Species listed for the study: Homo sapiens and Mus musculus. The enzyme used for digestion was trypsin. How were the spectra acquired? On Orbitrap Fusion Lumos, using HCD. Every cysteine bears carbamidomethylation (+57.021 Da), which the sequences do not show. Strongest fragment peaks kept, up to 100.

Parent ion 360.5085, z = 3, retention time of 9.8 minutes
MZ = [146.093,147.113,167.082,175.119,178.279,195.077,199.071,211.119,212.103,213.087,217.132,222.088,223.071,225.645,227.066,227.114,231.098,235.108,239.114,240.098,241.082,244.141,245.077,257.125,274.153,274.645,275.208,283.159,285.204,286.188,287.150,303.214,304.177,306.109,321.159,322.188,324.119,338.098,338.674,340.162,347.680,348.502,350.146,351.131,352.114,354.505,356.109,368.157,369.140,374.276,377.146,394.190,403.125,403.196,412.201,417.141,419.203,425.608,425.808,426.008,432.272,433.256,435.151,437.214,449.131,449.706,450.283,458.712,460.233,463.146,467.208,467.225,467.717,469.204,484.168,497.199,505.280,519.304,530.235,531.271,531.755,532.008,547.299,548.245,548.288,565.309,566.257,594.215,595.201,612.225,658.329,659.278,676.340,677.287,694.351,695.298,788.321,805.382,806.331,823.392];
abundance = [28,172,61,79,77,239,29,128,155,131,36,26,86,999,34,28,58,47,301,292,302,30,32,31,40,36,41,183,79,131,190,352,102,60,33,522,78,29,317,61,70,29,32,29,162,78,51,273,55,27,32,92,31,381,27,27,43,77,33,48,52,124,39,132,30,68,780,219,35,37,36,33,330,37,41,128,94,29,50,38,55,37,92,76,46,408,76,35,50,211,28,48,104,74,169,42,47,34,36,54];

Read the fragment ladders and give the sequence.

Precursor m/z = 360.5085, charge = 3+, neutral mass = 1078.504 Da.

y ladder as read from the C-terminus, with water plus a proton (19.018) as the base:
y1 147.113: +128.095 = K
y2 303.214: +156.101 = R
y3 450.283: +147.069 = F
y4 565.309: +115.026 = D
y5 694.351: +129.042 = E
y6 823.392: +129.041 = E
Going from the last y ion to the whole peptide (MH+): 256.12 = a gap consistent with Q + Q

Together the steps give (256.12 Da)EEDFRK, with each open stretch written as its mass.

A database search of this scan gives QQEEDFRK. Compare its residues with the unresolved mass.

Gap 256.12 -> QQ (256.117)
Calculated mass 1078.504 Da; observed 1078.504 Da.

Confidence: secure, 99%
Annotation: 147.113 [y1]; 303.214 [y2]; 450.283 [y3]; 225.645 [y3²⁺]; 565.309 [y4]; 283.159 [y4²⁺]; 694.351 [y5]; 347.680 [y5²⁺]; 823.392 [y6]; 412.201 [y6²⁺]; 257.125 [b2]; 467.208 [b7²⁺]; 285.204 [y2-H2O]; 286.188 [y2-NH3]; 432.272 [y3-H2O]; 433.256 [y3-NH3]; 217.132 [y3-NH3²⁺]; 547.299 [y4-H2O]; 548.288 [y4-NH3]; 274.153 [y4-H2O²⁺]; 274.645 [y4-NH3²⁺]; 676.340 [y5-H2O]; 338.674 [y5-H2O²⁺]; 805.382 [y6-H2O]; 403.196 [y6-H2O²⁺]; 467.225 [y7-H2O²⁺]; 467.717 [y7-NH3²⁺]; 239.114 [b2-H2O]; 240.098 [b2-NH3]; 368.157 [b3-H2O]; 369.140 [b3-NH3]; 497.199 [b4-H2O]; 612.225 [b5-H2O]; 354.505 [precursor-H2O³⁺]; 227.066 [int. ED-H2O]; 245.077 [int. ED]; 304.177 [int. FR]; 419.203 [int. DFR]; 548.245 [int. EDFR]